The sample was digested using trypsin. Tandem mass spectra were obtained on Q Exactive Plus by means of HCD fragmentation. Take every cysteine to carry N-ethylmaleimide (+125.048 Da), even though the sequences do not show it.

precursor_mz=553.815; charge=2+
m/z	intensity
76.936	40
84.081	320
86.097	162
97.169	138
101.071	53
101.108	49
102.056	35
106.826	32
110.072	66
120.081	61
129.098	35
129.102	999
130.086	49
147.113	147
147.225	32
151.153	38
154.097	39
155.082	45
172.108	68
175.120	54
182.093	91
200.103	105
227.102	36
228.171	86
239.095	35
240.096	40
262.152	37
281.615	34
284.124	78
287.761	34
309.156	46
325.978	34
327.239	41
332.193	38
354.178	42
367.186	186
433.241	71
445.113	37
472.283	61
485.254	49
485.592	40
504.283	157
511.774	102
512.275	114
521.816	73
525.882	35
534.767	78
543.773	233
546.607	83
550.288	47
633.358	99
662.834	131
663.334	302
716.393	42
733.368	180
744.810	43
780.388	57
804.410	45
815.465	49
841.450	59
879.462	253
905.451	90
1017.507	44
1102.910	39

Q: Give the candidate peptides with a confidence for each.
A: VKVM(+15.99)SITGQK
Posterior probability: 0.99

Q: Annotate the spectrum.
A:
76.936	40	n/a
84.081	320	Imm-K-NH3
86.097	162	Imm-L/I
97.169	138	n/a
101.071	53	Imm-Q
101.108	49	Imm-K
102.056	35	n/a
106.826	32	n/a
110.072	66	n/a
120.081	61	n/a
129.098	35	n/a
129.102	999	y1-H2O
130.086	49	y1-NH3
147.113	147	y1
147.225	32	n/a
151.153	38	n/a
154.097	39	n/a
155.082	45	n/a
172.108	68	n/a
175.120	54	n/a
182.093	91	n/a
200.103	105	n/a
227.102	36	n/a
228.171	86	b2
239.095	35	n/a
240.096	40	n/a
262.152	37	n/a
281.615	34	n/a
284.124	78	n/a
287.761	34	n/a
309.156	46	n/a
325.978	34	n/a
327.239	41	b3
332.193	38	y3
354.178	42	n/a
367.186	186	n/a
433.241	71	y4
445.113	37	n/a
472.283	61	y9-CH4SO++
485.254	49	n/a
485.592	40	n/a
504.283	157	y9++
511.774	102	n/a
512.275	114	n/a
521.816	73	prec-CH4SO++
525.882	35	n/a
534.767	78	n/a
543.773	233	n/a
546.607	83	n/a
550.288	47	n/a
633.358	99	y6
662.834	131	n/a
663.334	302	n/a
716.393	42	y7-CH4SO
733.368	180	n/a
744.810	43	n/a
780.388	57	y7
804.410	45	n/a
815.465	49	y8-CH4SO
841.450	59	n/a
879.462	253	y8
905.451	90	n/a
1017.507	44	n/a
1102.910	39	n/a

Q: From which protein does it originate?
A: ATP-dependent RNA helicase DHX8 (pea, A1Z9L3), residues 341 to 350.

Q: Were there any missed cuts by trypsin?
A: The missed-cleavage count is 1, with no cut after K2.

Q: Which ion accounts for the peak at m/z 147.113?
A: m/z 147.113 is labelled y1, which refers to the last residue (K), charge 1+.

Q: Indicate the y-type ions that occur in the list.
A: y1, y3, y4, y6, y7, y8 and y9.